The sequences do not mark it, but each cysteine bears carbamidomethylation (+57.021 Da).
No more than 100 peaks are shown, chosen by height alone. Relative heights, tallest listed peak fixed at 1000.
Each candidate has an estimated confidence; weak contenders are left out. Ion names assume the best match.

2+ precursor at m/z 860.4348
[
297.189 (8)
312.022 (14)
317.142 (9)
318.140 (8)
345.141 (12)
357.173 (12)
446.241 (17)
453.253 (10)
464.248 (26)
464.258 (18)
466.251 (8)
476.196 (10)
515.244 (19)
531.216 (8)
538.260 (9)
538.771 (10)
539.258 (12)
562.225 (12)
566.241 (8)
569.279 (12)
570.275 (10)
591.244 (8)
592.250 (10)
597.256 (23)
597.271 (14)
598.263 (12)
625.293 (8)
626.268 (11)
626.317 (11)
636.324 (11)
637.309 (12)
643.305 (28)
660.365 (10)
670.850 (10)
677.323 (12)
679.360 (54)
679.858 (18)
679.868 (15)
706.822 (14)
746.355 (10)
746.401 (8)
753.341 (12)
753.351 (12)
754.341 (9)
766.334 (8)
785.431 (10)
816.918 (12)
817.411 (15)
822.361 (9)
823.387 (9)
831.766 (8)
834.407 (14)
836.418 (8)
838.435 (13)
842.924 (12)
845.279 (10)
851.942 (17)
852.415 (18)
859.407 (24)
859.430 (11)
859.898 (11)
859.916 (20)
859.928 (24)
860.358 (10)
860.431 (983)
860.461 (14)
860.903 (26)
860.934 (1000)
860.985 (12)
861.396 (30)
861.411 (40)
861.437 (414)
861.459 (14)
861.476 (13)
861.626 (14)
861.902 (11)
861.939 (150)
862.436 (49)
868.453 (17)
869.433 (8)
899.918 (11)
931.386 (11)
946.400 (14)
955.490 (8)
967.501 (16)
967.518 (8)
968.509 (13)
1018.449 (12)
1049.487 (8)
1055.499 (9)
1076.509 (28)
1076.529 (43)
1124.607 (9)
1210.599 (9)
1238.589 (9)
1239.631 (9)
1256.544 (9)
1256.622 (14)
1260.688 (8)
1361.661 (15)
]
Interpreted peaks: parent++ isotope 860.934, parent++ 860.431, y13++ 679.360, y4 464.248, b6 597.256, b9 852.415, y13++ isotope 679.858, y8 868.453, y13++ isotope 679.868, b9-H2O 834.407, b13 1256.622, b6 isotope 598.263, b12-H2O++ 569.279, y16++ 816.918, b14++ 677.323, b8 753.351, b4-H2O 345.141, y13-NH3++ 670.850, b13-H2O 1238.589, y9 967.518
Ranking:
#1 SSSTPHGVVTTTTPYGK [0.99]
Modifications: none
Theoretical neutral mass: 1718.8475 Da
Explained intensity: 58%
Protein match: Pyruvate synthase subunit PorB (NEF87_002422, A0ABY6HTD5)
Residues: 146-162
Measured neutral mass: 1718.855 Da

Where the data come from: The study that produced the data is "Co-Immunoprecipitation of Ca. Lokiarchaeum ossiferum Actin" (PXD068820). Taxon: Candidatus Lokiarchaeum ossiferum. Sample details: material: formaldehyde-crosslinked cell lysate; treatment: anti-Lokiactin antibody pull-down; extract: immunoprecipitation, on-bead digest. Protein cleavage by trypsin. Source instrument: timsTOF HT.